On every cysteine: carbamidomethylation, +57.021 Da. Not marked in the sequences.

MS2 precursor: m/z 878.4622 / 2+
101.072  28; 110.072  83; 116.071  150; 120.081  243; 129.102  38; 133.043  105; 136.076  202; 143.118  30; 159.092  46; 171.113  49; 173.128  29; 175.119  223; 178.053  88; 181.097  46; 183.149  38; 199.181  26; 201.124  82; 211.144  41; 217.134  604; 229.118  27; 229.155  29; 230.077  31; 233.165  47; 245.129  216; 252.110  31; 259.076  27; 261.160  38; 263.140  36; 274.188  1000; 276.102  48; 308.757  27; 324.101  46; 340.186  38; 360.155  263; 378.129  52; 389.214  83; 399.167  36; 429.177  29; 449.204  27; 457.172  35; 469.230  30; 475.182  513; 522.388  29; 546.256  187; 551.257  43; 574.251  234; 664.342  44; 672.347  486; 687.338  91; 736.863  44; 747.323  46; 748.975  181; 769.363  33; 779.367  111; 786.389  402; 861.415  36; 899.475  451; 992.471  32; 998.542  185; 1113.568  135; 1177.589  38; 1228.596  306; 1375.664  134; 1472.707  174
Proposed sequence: LGIPFDDVINPWDVR
Certainty: 0.99
Not ruled out: -
Mods: none | Molecular formula: C82H122N20O23 | Monoisotopic mass: 1754.8992 Da | Precursor mass error: +6.1 ppm | Share of listed intensity explained: 74% | Cleavages seen: 12 of 14 | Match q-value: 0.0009
Fragment assignments:
101.072  28 <unknown>; 110.072  83 <unknown>; 116.071  150 <unknown>; 120.081  243 <imm. F>; 129.102  38 <unknown>; 133.043  105 <unknown>; 136.076  202 <unknown>; 143.118  30 <a2>; 159.092  46 <imm. W>; 171.113  49 <b2>; 173.128  29 <unknown>; 175.119  223 <y1>; 178.053  88 <unknown>; 181.097  46 <unknown>; 183.149  38 <internal IP-28>; 199.181  26 <unknown>; 201.124  82 <unknown>; 211.144  41 <internal IP>; 217.134  604 <internal PF-28>; 229.118  27 <unknown>; 229.155  29 <unknown>; 230.077  31 <unknown>; 233.165  47 <unknown>; 245.129  216 <internal PF>; 252.110  31 <unknown>; 259.076  27 <unknown>; 261.160  38 <unknown>; 263.140  36 <unknown>; 274.188  1000 <y2>; 276.102  48 <unknown>; 308.757  27 <unknown>; 324.101  46 <unknown>; 340.186  38 <unknown>; 360.155  263 <internal PFD>; 378.129  52 <internal FDD>; 389.214  83 <y3>; 399.167  36 <internal PWD>; 429.177  29 <unknown>; 449.204  27 <unknown>; 457.172  35 <unknown>; 469.230  30 <unknown>; 475.182  513 <internal PFDD>; 522.388  29 <unknown>; 546.256  187 <unknown>; 551.257  43 <unknown>; 574.251  234 <internal PFDDV>; 664.342  44 <unknown>; 672.347  486 <y5>; 687.338  91 <internal PFDDVI>; 736.863  44 <y12(2+)>; 747.323  46 <unknown>; 748.975  181 <unknown>; 769.363  33 <y6-17>; 779.367  111 <unknown>; 786.389  402 <y6>; 861.415  36 <unknown>; 899.475  451 <y7>; 992.471  32 <unknown>; 998.542  185 <y8>; 1113.568  135 <y9>; 1177.589  38 <unknown>; 1228.596  306 <y10>; 1375.664  134 <y11>; 1472.707  174 <y12>

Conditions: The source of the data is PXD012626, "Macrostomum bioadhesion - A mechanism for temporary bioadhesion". The origin of the sample is Macrostomum lignano. The sample: strain: DV1; material: tail tissue; extract: deglycosylated. Digestion: trypsin. Note that the data were acquired on Q Exactive with HCD fragmentation.